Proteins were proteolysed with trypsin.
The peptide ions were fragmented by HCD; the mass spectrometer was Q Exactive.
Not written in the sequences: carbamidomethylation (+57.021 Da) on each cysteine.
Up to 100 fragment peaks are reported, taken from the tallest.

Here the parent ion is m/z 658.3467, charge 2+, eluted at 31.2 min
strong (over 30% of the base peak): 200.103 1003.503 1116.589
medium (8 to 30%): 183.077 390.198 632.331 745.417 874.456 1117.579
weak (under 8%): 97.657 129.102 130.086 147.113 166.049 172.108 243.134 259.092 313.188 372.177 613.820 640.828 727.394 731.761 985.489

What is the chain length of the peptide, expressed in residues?
Length: 10 residues.

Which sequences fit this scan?
AQIEELK[GG]NEK [99%]

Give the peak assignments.
147.113 → y1
390.198 → y3
632.331 → y4
745.417 → y5
874.456 → y6
1003.503 → y7
1116.589 → y8
200.103 → b2
313.188 → b3
129.102 → y1-H2O
130.086 → y1-NH3
985.489 → y7-H2O
613.820 → y9-H2O 2+
183.077 → b2-NH3
172.108 → a2
243.134 → int IE
259.092 → int EE
372.177 → int IEE

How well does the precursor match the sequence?
Referenced to the computed m/z of 658.3462, the error is +0.7 ppm.

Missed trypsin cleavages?
Missed sites: 0.